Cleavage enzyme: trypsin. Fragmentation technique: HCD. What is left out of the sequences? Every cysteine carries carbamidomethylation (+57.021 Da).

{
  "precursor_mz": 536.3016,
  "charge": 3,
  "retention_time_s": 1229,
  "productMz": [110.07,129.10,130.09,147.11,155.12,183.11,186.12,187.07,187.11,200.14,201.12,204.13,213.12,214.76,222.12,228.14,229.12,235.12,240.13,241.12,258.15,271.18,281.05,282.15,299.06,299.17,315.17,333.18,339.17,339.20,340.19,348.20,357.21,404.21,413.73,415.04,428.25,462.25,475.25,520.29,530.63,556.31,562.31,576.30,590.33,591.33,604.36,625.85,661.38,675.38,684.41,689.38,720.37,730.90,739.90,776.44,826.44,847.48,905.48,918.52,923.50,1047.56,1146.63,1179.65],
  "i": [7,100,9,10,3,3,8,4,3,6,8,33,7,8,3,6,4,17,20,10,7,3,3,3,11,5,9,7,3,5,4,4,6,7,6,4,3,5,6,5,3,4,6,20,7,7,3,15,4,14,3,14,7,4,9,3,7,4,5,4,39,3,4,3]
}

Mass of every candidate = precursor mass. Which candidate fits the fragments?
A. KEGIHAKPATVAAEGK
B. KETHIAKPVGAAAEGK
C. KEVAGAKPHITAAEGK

Choice C, KEVAGAKPHITAAEGK. Looking at matched b and y ions, we get 13 for A, 9 for B and 23 for C.

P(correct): 99%
Fragment assignments:
ion	m/z
y1-H2O	129.10
y9	923.50
y2	204.13
b2-H2O	240.13
y6	576.30
internal-PH	235.12
y13++	625.85
y7	689.38
y14++	675.38
y1	147.11
b2-NH3	241.12
y1-NH3	130.09
y15++	739.90
y3-H2O	315.17
internal-EV-CO	201.12
y2-H2O	186.12
y4	404.21
y8	826.44
internal-PHITAA	591.33
y12++	590.33
imm H	110.07
y3	333.18
b2	258.15
internal-VAG	228.14
y5	475.25
internal-AK	200.14
b3	357.21
y8++	413.73
y9++	462.25
b3-H2O	339.20
internal-PHITA	520.29
internal-VAGA	299.17
y9-H2O	905.48
internal-EG	187.07
b15++	730.90
b9	918.52
b6	556.31
internal-PHI	348.20
b3-NH3	340.19
internal-EV	229.12
precursor-NH3+++	530.63
b4	428.25
b7	684.41
y12	1179.65
y2-NH3	187.11